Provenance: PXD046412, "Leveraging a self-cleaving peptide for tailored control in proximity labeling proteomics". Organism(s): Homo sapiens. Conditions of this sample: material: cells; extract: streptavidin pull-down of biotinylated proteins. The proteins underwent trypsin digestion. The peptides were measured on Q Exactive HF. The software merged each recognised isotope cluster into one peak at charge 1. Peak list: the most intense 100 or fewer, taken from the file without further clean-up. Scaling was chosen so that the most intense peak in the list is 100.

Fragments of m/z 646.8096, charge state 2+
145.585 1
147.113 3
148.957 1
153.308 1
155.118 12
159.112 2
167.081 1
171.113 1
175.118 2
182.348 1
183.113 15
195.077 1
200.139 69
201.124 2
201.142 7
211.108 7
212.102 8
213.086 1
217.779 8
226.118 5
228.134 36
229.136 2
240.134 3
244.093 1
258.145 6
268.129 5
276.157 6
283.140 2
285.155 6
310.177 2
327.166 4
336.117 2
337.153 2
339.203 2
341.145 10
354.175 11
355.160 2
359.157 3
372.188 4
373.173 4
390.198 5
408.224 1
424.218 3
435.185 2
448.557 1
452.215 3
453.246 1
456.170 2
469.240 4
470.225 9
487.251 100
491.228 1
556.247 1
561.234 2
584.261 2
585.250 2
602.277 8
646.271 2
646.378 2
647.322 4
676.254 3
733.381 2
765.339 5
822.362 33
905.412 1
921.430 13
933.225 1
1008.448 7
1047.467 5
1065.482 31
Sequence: NLGSVGYDPNEK (prob. 99%)
Elemental formula: C55H85N15O21
Error: +0.2 ppm
Bond coverage: 10 of 11
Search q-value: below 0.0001
From protein: Propionyl-CoA carboxylase alpha chain, mitochondrial (PCCA, P05165)
Residues: 50-61
Measured neutral mass: 1291.605 Da
Stretches of unproven order: N1-L2
Interpreted peaks:
147.11  y1
171.11  int. LG
200.14  a2
201.14  a2 iso1
211.11  b2-17
212.10  int. PN
213.09  int. DP
228.13  b2
229.14  b2 iso1
244.09  int. NE
258.15  y2-18
268.13  b3-17
276.16  y2
285.16  b3
336.12  int. GYD
341.15  int. PNE
354.18  b4-18
355.16  b4-17
372.19  b4
373.17  y3-17
390.20  y3
435.19  int. VGYD
452.22  y8-18(2+)
453.25  b5-18
456.17  int. DPNE
469.24  y4-18
470.23  y4-17
487.25  y4
584.26  y5-18
585.25  y5-17
602.28  y5
765.34  y6
822.36  y7
921.43  y8
1047.47  y10-18
1065.48  y10